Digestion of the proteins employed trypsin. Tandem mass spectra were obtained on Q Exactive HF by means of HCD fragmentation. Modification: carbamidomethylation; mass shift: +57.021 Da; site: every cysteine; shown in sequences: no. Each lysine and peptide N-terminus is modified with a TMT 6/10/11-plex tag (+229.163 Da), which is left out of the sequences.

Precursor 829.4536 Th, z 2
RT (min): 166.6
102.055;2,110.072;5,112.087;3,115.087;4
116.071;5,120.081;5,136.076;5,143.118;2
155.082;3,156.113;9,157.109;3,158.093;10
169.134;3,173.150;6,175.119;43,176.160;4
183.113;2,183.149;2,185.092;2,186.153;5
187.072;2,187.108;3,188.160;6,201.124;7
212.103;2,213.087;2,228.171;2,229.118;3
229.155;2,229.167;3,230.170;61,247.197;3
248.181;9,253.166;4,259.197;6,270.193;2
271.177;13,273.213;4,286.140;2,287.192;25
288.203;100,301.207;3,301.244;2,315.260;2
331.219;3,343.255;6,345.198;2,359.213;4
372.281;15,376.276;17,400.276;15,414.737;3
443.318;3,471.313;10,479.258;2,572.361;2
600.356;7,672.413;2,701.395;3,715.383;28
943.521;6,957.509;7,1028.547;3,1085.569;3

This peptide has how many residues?
Number of residues: 14.

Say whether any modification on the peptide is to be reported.
No reportable modification.

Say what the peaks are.
imm(E) 102.055, imm(R-NH3) 112.087, y1-H2O 157.109, y1-NH3 158.093, y1 175.119, int DI-CO 201.124, int DI 229.118, intact tag 230.170, a1 259.197, y2-H2O 270.193, y2-NH3 271.177, int AVD 286.140, b1 287.192, y2 288.203, a2 372.281, b2 400.276, a3 443.318, b3 471.313, a4 572.361, b4 600.356, y7 701.395, b5 715.383, y9 943.521, b7 957.509, b8 1028.547, b9 1085.569

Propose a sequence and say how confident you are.
GIAEDIEAGAVDIR
Confidence in the match: confident, 99%

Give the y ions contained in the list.
y1, y2, y7 and y9.

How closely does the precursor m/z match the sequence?
Using the theoretical m/z of 829.4516, one obtains an error of +2.5 ppm.